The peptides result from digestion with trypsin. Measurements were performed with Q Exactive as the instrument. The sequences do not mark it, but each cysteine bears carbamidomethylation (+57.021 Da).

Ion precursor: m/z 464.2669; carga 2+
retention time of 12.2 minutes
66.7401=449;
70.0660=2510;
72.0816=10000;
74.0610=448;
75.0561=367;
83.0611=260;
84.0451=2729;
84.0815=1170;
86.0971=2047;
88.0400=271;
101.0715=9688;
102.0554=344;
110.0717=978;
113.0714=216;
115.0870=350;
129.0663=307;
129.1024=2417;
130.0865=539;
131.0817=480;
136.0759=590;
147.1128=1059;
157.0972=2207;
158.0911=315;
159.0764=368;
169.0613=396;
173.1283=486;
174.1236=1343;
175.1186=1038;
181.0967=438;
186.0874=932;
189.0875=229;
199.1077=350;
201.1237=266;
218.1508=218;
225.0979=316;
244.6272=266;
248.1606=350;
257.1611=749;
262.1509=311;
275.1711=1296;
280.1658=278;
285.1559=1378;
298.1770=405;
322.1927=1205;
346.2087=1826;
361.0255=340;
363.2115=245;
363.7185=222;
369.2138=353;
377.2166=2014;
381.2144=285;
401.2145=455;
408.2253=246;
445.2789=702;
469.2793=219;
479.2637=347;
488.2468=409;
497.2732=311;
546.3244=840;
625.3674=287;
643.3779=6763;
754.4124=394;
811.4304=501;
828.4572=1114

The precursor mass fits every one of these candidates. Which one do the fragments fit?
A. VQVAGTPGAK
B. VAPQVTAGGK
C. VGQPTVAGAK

VGQPTVAGAK, candidate C.

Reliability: almost certain, 99%
Annotation:
72.0816 imm V
101.0715 imm Q
643.3779 y7
84.0451 imm Q-NH3
70.0660 imm P
129.1024 a2
157.0972 b2
377.2166 y8-H2O(2+)
346.2087 y4
285.1559 b3
275.1711 y3
322.1927 y7(2+)
84.0815 imm K-NH3
828.4572 y9
147.1128 y1
186.0874 internal GQ
546.3244 y6
257.1611 a3
445.2789 y5
130.0865 y1-NH3
811.4304 y9-NH3
74.0610 imm T
181.0967 internal PT-H2O
298.1770 internal PTV
754.4124 y8-NH3
369.2138 internal PTVA
199.1077 internal PT
158.0911 internal GQ-CO
497.2732 internal PTVAGA
129.0663 internal AG
625.3674 y7-H2O
280.1658 internal PTV-H2O
201.1237 y2-NH3
218.1508 y2